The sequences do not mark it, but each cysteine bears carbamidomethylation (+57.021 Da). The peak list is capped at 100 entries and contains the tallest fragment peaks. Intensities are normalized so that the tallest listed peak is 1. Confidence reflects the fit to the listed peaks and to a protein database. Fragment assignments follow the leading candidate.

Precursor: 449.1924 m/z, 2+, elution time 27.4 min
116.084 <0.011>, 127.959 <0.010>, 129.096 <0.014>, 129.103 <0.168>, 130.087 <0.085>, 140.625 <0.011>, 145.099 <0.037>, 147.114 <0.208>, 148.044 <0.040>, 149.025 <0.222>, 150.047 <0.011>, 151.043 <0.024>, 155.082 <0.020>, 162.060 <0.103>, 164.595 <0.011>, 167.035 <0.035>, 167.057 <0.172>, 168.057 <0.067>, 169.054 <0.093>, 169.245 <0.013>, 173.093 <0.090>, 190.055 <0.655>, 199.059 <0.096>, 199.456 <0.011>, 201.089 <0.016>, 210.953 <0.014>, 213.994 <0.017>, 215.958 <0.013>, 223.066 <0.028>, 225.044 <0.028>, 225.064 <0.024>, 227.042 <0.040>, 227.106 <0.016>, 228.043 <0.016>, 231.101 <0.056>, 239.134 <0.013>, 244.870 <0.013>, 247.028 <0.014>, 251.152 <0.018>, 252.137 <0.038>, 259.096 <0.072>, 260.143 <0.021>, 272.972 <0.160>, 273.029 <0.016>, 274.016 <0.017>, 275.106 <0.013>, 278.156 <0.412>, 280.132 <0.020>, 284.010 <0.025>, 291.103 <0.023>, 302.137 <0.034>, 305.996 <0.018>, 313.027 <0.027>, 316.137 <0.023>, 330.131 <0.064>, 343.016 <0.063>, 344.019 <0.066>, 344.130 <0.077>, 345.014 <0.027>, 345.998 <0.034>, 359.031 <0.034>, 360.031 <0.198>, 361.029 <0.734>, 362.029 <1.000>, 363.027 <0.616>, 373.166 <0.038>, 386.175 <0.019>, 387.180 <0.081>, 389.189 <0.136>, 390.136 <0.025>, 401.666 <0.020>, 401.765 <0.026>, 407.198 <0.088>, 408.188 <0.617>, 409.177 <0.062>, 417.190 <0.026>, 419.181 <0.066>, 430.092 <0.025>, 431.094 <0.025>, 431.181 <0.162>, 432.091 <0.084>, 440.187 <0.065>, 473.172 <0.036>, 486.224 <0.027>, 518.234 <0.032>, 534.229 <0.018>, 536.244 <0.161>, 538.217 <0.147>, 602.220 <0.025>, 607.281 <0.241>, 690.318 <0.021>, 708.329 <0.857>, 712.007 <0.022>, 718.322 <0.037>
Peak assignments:
y6	708.329
b1	190.055
y2	278.156
y5	607.281
y1	147.114
y1-H2O	129.103
internal TAEE	431.181
y4	536.244
y3-H2O	389.189
a1	162.060
y3	407.198
y1-NH3	130.087
b3-H2O	344.130
parent-H2O²⁺	440.187
internal AEE	330.131
b4-H2O	473.172
internal TAE	302.137
y4-H2O	518.234
parent-CH4SO²⁺	417.190
b5-H2O	602.220
internal EEM	390.136
b2	291.103
y2-H2O	260.143
y6-H2O	690.318
b2-CH4SO	227.106
Best hit: [+42.0106]-M[+15.9949]TAEEMK
Conf.: secure, 99%
Mods: acetylation on the N-terminus and oxidation on M1
Molecular formula: C35H60N8O15S2
Calculated mass: 896.3620 Da
Cleavages seen: 6 of 6
Source protein: Peptidyl-prolyl cis-trans isomerase FKBP4 (FKBP4, Q02790)
Species: Homo sapiens
Precursor neutral mass: 896.370 Da
Stretches of unproven order: none

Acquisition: Biological source: Homo sapiens. Enzyme: trypsin. Fragmentation mode: HCD.